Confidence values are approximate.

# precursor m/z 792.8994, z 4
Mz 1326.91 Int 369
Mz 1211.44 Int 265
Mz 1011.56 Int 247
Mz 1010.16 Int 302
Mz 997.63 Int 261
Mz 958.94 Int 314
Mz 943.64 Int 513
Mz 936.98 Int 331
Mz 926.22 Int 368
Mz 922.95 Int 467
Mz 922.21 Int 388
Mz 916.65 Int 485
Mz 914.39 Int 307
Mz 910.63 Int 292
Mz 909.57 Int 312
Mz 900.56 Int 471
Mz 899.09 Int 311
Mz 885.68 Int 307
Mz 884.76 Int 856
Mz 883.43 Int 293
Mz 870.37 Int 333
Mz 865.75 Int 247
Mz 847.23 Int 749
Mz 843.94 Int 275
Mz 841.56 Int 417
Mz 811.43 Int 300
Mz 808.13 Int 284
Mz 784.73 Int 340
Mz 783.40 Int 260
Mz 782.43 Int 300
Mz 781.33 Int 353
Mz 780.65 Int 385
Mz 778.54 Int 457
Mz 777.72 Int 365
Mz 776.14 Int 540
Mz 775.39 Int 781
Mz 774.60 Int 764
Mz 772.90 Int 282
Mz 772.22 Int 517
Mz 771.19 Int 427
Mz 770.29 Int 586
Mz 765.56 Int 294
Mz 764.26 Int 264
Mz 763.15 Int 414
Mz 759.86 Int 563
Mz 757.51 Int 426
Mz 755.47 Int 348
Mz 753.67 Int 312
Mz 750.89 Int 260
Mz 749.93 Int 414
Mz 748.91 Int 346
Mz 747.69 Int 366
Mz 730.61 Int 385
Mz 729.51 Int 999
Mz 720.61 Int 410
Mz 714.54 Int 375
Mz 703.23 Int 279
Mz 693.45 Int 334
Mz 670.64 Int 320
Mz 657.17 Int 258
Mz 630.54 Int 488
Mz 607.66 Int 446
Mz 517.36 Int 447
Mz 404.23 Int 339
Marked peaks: y_3 at 404.23; y_4 at 517.36; y_5 at 630.54; y_6 at 729.51; y_8 at 943.64; b_8 at 1011.56; b_22²⁺ at 1326.91; y_6 13C at 730.61
Possible peptides:
1. QVQDYETFTSDLLEWIEQTIVILNDR, 0.90
Precursor mass error: +0.7 ppm
Share of listed intensity explained: 15%
Cleavages seen: 6 of 25

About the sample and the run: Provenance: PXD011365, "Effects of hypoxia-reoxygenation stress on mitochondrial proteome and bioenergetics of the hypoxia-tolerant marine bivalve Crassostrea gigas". Source species: Magallana gigas. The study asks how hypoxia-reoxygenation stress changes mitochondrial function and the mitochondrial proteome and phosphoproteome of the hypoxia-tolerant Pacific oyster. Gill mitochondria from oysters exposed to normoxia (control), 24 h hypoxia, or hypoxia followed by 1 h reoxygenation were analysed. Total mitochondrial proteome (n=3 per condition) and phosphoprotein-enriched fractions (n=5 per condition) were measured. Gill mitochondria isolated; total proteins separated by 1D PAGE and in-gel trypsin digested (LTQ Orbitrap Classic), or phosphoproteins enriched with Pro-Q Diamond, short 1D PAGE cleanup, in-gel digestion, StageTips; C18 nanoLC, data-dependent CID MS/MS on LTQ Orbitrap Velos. The sample: material: gill mitochondria. Proteolytic enzyme: trypsin. Fragmentation | CID. Fragment m/z values are accurate only to about 0.5.